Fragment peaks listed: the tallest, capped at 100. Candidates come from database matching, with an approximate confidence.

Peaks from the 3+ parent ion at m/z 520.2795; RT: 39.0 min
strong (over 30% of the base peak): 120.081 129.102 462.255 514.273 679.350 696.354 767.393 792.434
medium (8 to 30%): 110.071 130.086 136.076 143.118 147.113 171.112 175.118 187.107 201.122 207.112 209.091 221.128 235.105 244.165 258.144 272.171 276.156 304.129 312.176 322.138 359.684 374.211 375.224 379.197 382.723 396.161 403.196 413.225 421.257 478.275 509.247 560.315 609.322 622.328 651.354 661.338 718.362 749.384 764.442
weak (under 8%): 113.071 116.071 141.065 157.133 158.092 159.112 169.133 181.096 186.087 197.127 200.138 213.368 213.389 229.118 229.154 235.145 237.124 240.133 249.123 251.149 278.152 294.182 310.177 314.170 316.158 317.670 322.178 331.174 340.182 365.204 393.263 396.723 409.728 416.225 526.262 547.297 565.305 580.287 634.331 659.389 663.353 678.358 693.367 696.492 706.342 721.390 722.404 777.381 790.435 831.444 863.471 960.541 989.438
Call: AVIHGSNLASFSVEK
Confidence in the match: 99%
Runners-up: nothing close
Mods: none | Chemical formula: C69H111N19O22 | Monoisotopic mass: 1557.8151 Da | Share of listed intensity explained: 65% | Precursor neutral mass: 1557.817 Da
Annotation:
110.071	imm. H
120.081	imm. F
129.102	y1-H2O
130.086	y1-NH3
143.118	a2
147.113	y1
159.112	int. SV-CO
171.112	b2
187.107	int. SV
201.122	int. VE-CO
207.112	int. SF-CO
229.118	int. VE
235.105	int. SF
251.149	int. IH
258.144	y2-H2O
276.156	y2
304.129	int. SFS-H2O
322.138	int. SFS
331.174	b7-H2O++
340.182	b7++
375.224	y3
393.263	a4
396.161	int. HGSN
396.723	b8++
421.257	b4
462.255	y4
478.275	b5
514.273	parent-H2O+++
547.297	b6-H2O
565.305	b6
609.322	y5
651.354	a7
661.338	b7-H2O
679.350	b7
696.354	y6
749.384	y7-H2O
764.442	a8
767.393	y7
792.434	b8
863.471	b9

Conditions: The sample is from Maribacter sp. MAR_2009_72. Proteins were proteolysed with trypsin. Acquisition: HCD on Q Exactive HF.